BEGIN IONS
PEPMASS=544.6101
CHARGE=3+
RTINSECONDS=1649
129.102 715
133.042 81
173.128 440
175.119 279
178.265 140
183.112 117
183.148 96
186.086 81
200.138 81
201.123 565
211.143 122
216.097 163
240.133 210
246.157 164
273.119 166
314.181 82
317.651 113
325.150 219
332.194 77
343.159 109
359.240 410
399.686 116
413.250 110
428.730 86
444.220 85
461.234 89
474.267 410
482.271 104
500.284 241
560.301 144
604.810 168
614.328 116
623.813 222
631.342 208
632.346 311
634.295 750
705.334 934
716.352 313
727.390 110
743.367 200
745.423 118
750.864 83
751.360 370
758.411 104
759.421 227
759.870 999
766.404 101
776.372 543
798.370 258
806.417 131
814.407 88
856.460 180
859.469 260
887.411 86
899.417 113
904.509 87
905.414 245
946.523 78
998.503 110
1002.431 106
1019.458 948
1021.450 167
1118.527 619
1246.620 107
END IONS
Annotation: y1 at 175.119, y2 at 246.157, y3 at 359.240, y4 at 474.267, y5 at 634.295, y5²⁺ at 317.651, y6 at 705.334, y7 at 776.372, y8 at 905.414, y9 at 1019.458, y10 at 1118.527, y11 at 1246.620, y11²⁺ at 623.813, y13²⁺ at 716.352, y14²⁺ at 759.870, b2 at 201.123, b8 at 856.460, b8²⁺ at 428.730, y8-H2O at 887.411, y9-NH3 at 1002.431, y14-H2O²⁺ at 750.864, y14-NH3²⁺ at 751.360, b2-H2O at 183.112, b3-H2O at 240.133, a2 at 173.128, internal GQ at 186.086, internal SGQ at 273.119, internal GQK at 314.181, internal GQKV at 413.250, immonium C(cam) at 133.042
Best candidate: ISGQKVNEAAC(+57.02)DIAR (very strong)
Mods: carbamidomethylation on C11 | Formula: C66H114N22O24S | Monoisotopic mass: 1630.8097 Da | Precursor error: -0.8 ppm | Share of listed intensity explained: 64% | Bonds covered: 13 of 14 | Residues whose order the peaks leave open: G3-Q4
Likely co-fragmented peptide: EVNLAVENAK (2+, m/z 543.79): y3 at 332.194, b3 at 343.159, y4 at 461.234, y5 at 560.301, y6 at 631.342

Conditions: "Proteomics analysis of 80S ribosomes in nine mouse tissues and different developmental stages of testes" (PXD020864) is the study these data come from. Sample source (organism): Mus musculus. Recorded for this sample: material: liver; time: adult; extract: 80S ribosome (monosome) proteins. enzyme=trypsin. For these measurements the instrument was Orbitrap Fusion Lumos and fragmentation was done by HCD.